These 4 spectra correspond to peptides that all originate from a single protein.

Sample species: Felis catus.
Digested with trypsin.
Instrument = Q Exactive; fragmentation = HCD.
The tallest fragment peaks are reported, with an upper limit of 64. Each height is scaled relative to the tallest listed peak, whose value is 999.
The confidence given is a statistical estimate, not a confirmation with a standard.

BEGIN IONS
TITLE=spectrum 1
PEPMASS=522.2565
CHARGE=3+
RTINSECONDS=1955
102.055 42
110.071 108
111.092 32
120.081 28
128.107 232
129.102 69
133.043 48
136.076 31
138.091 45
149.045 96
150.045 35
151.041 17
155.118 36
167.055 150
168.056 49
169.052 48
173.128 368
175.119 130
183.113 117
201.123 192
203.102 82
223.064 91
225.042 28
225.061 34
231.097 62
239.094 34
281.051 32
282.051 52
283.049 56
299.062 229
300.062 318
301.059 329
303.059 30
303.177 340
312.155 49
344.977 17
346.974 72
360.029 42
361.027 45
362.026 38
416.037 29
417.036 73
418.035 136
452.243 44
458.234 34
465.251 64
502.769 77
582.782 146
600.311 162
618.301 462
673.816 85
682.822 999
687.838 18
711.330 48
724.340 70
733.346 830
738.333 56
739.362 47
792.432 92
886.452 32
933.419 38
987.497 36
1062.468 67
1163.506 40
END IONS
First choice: VTEAC[+57.0215]TFRPAEQR
Posterior probability: 99%
Ion assignments:
| m/z | ion |
|---|---|
| 102.055 | immonium E |
| 120.081 | immonium F |
| 133.043 | immonium C(cam) |
| 173.128 | a_2 |
| 175.119 | y_1 |
| 183.113 | b_2-H2O |
| 201.123 | b_2 |
| 203.102 | TE-CO internal |
| 231.097 | TE internal |
| 303.177 | y_2 |
| 312.155 | b_3-H2O |
| 452.243 | y_7++ |
| 502.769 | y_8++ |
| 582.782 | y_9++ |
| 600.311 | y_5 |
| 618.301 | y_10++ |
| 673.816 | y_11-H2O++ |
| 682.822 | y_11++ |
| 724.340 | y_12-H2O++ |
| 733.346 | y_12++ |
| 886.452 | y_7-NH3 |
| 987.497 | y_8-NH3 |

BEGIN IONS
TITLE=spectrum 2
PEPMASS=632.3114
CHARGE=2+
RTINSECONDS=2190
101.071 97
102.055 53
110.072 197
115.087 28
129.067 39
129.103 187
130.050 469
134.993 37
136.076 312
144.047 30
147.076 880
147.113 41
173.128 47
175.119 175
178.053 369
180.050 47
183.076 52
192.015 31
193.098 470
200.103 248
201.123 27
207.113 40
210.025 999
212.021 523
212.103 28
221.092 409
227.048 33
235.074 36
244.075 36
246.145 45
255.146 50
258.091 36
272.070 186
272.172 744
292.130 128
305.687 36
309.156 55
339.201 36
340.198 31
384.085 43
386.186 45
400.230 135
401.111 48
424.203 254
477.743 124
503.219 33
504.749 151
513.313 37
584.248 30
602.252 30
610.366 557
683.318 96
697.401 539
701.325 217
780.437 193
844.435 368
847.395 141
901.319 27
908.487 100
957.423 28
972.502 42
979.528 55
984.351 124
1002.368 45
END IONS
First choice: GYAQM[+15.9949]SPIQPR
Posterior probability: 99%
Ion assignments:
| m/z | ion |
|---|---|
| 101.071 | immonium Q |
| 136.076 | immonium Y |
| 175.119 | y_1 |
| 193.098 | a_2 |
| 221.092 | b_2 |
| 255.146 | y_2-NH3 |
| 272.172 | y_2 |
| 292.130 | b_3 |
| 305.687 | y_5++ |
| 339.201 | PIQ internal |
| 340.198 | y_6-H2O++ |
| 400.230 | y_3 |
| 477.743 | y_8-H2O++ |
| 513.313 | y_4 |
| 610.366 | y_5 |
| 697.401 | y_6 |
| 780.437 | y_7-CH4SO |
| 844.435 | y_7 |
| 972.502 | y_8 |
| 979.528 | y_9-CH4SO |

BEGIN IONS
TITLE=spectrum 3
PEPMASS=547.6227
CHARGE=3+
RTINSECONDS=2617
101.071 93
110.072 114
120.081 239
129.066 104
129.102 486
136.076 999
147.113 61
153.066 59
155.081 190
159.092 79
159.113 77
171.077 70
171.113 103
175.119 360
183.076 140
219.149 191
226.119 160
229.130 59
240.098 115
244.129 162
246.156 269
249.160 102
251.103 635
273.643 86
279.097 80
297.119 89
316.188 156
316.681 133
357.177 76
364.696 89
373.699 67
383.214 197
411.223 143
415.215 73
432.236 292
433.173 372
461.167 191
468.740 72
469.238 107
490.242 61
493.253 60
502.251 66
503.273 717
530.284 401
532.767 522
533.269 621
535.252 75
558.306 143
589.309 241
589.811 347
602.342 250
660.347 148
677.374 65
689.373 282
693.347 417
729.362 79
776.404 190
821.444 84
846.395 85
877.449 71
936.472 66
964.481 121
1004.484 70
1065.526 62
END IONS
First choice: QQLHGISTSSVAWAR
Posterior probability: 99%
Ion assignments:
| m/z | ion |
|---|---|
| 101.071 | a_1 |
| 110.072 | immonium H |
| 159.092 | immonium W |
| 175.119 | y_1 |
| 229.130 | a_2 |
| 240.098 | b_2-NH3 |
| 246.156 | y_2 |
| 273.643 | b_5-H2O++ |
| 373.699 | b_7-H2O++ |
| 432.236 | y_3 |
| 490.242 | b_4-NH3 |
| 503.273 | y_4 |
| 530.284 | y_10-H2O++ |
| 602.342 | y_5 |
| 660.347 | b_6-NH3 |
| 677.374 | b_6 |
| 689.373 | y_6 |
| 776.404 | y_7 |
| 877.449 | y_8 |
| 964.481 | y_9 |

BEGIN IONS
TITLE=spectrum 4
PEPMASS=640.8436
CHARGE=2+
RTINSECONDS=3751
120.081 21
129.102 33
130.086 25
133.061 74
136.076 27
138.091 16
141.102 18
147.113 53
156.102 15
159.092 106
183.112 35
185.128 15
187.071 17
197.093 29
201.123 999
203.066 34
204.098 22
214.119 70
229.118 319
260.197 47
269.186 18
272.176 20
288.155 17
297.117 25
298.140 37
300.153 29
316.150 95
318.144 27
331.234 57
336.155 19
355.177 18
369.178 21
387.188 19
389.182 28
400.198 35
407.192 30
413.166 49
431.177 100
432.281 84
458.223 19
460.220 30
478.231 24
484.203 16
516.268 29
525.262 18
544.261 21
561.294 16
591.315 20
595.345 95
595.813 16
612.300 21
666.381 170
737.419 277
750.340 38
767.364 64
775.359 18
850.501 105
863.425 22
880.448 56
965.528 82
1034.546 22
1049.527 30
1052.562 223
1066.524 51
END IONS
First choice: DLSDLAAYTALK
Posterior probability: 99%
Ion assignments:
| m/z | ion |
|---|---|
| 129.102 | y_1-H2O |
| 130.086 | y_1-NH3 |
| 136.076 | immonium Y |
| 147.113 | y_1 |
| 185.128 | LA internal |
| 201.123 | a_2 |
| 203.066 | SD internal |
| 229.118 | b_2 |
| 260.197 | y_2 |
| 288.155 | a_3 |
| 298.140 | b_3-H2O |
| 300.153 | DLA internal |
| 316.150 | b_3 |
| 318.144 | AYT-H2O internal |
| 331.234 | y_3 |
| 336.155 | AYT internal |
| 387.188 | SDLA internal |
| 407.192 | AAYT internal |
| 413.166 | b_4-H2O |
| 431.177 | b_4 |
| 432.281 | y_4 |
| 516.268 | a_5 |
| 544.261 | b_5 |
| 595.345 | y_5 |
| 666.381 | y_6 |
| 737.419 | y_7 |
| 850.501 | y_8 |
| 965.528 | y_9 |
| 1034.546 | y_10-H2O |
| 1052.562 | y_10 |

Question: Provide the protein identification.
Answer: Laminin subunit alpha 5 (LAMA5, A0ABI7WF80).